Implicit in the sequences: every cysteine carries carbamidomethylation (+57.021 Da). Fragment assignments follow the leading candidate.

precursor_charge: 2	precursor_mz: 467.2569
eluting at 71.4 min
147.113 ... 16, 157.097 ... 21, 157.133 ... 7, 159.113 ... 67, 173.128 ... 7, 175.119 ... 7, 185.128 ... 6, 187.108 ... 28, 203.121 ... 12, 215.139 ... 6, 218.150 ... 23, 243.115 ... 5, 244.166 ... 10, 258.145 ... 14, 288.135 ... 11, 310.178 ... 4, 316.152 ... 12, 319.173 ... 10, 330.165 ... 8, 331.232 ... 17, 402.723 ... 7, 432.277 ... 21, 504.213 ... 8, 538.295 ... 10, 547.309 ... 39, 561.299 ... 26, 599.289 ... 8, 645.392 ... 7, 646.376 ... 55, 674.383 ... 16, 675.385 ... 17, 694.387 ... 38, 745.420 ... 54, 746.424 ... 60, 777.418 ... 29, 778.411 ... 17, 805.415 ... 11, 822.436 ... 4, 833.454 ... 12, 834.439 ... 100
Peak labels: 147.11 [y1]; 157.10 [b2]; 157.13 [int(LA-28)]; 185.13 [int(LA)]; 215.14 [int(TL)]; 218.15 [y2]; 288.14 [b3]; 316.15 [int(VN[+0.9840]T)]; 330.17 [int(N[+0.9840]TL)]; 331.23 [y3]; 432.28 [y4]; 547.31 [y5]; 646.38 [y6]; 777.42 [y7]; 834.44 [y8]
Assignment: VGMVN[+0.9840]TLAK (prob. 0.99)
Mods: deamidation on N5 | Formula: C40H72N10O13S | Monoisotopic mass: 932.5001 Da | Error: -0.9 ppm | Explained intensity: 45% | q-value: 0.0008 | Protein match: Major outer membrane protein (Bd0427, Q6MQN4) | Organism: Bdellovibrio bacteriovorus | Precursor neutral mass: 932.499 Da | Residues the ladder does not order: none

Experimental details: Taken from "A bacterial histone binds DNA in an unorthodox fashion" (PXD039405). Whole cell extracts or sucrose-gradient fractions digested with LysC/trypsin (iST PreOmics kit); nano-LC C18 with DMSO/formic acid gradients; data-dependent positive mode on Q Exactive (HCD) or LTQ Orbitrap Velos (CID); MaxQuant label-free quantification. Sample details: organism: Bdellovibrio bacteriovorus; material: cells; extract: whole cell extract; method: Q Exactive, HCD, 120 min gradient. The proteins underwent trypsin digestion. Fragment ions were generated by HCD.